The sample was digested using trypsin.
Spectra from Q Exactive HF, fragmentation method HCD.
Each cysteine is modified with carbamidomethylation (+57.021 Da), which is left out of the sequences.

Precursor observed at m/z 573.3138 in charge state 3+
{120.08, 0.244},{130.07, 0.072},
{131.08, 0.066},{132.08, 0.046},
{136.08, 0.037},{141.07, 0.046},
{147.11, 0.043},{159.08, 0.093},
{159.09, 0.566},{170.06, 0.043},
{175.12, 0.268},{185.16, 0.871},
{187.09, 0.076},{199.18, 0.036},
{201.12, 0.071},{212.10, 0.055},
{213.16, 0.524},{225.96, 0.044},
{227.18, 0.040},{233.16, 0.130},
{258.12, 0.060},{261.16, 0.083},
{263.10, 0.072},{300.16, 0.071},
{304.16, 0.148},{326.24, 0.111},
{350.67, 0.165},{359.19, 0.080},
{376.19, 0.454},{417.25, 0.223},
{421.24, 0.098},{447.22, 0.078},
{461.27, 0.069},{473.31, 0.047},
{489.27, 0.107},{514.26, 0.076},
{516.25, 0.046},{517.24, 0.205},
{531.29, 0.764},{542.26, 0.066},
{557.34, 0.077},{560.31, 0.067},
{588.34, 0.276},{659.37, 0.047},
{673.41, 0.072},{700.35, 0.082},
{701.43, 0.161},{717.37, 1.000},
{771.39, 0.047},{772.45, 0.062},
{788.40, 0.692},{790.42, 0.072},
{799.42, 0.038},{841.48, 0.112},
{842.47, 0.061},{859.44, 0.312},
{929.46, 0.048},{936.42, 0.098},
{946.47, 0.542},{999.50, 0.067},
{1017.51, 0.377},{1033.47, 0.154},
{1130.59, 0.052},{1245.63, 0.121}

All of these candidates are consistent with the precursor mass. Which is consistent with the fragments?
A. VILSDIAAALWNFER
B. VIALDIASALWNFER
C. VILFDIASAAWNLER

VILFDIASAAWNLER (C).

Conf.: 0.99
Annotation: 120.08 Imm-F; 131.08 internal AS-28; 141.07 internal AS-18; 159.08 internal AS; 159.09 Imm-W; 175.12 y1; 185.16 a2; 199.18 internal IL-28; 213.16 b2; 227.18 internal IL; 233.16 internal LF-28; 258.12 internal AW; 261.16 internal LF; 263.10 internal FD; 300.16 internal DIA; 304.16 y2; 326.24 b3; 350.67 y5-17(2+); 359.19 y5(2+); 376.19 internal LFD; 417.25 y3; 447.22 internal FDIA; 473.31 b4; 489.27 internal ILFD; 514.26 y4-17; 531.29 y4; 588.34 b5; 701.43 b6; 717.37 y5; 788.40 y6; 841.48 b8-18; 859.44 y7; 929.46 y8-17; 946.47 y8; 999.50 y9-18; 1017.51 y9; 1130.59 y10; 1245.63 y11